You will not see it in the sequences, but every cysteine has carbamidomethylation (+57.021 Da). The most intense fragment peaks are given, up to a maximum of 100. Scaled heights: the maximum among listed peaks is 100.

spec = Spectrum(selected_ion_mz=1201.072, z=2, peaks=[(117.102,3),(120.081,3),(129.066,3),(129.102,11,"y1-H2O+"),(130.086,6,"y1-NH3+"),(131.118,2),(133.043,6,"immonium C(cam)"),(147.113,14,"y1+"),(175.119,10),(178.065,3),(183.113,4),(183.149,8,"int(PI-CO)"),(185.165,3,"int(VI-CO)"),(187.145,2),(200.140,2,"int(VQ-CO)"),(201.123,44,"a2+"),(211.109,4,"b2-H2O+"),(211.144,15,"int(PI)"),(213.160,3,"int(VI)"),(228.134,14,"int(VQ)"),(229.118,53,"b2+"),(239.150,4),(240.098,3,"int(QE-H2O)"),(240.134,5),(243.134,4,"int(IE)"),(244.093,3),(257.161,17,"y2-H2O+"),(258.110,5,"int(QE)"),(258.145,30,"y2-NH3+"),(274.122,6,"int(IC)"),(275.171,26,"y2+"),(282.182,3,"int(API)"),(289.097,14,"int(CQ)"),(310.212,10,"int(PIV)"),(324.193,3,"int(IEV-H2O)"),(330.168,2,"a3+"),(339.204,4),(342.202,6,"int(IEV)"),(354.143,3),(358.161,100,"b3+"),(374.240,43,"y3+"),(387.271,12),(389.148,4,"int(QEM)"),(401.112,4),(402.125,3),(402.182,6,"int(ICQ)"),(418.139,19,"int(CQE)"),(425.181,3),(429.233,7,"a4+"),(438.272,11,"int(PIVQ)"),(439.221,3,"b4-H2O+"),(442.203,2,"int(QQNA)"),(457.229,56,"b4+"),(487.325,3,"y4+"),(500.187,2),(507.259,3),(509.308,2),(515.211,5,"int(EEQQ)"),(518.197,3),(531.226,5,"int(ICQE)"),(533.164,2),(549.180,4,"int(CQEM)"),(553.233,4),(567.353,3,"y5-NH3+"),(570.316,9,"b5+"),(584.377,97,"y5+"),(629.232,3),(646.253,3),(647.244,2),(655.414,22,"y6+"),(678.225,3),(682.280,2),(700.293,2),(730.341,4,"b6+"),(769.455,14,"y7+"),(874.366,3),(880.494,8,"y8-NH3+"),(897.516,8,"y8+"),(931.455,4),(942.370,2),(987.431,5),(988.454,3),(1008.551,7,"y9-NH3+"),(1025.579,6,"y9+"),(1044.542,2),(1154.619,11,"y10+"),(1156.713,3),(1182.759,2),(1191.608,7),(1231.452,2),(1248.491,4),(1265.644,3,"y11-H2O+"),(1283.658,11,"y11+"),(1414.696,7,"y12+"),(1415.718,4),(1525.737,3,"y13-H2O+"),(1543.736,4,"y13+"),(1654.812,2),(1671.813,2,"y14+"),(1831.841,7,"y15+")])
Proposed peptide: DIEVICQEMEEQQNAPIVQK
P(correct): 99%
Monoisotopic mass: 2400.1301 Da

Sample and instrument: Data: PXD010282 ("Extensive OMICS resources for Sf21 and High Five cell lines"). Organisms in this study: Spodoptera frugiperda and Trichoplusia ni. Conditions of this sample: strain: Sf21; material: cells; extract: tryptic peptides, high pH reversed-phase prefractionated; method: MaxQuant Andromeda peak list, HCD FTMS. Cleaved with trypsin. Fragments with a clear isotope pattern were recalculated as singly charged ions.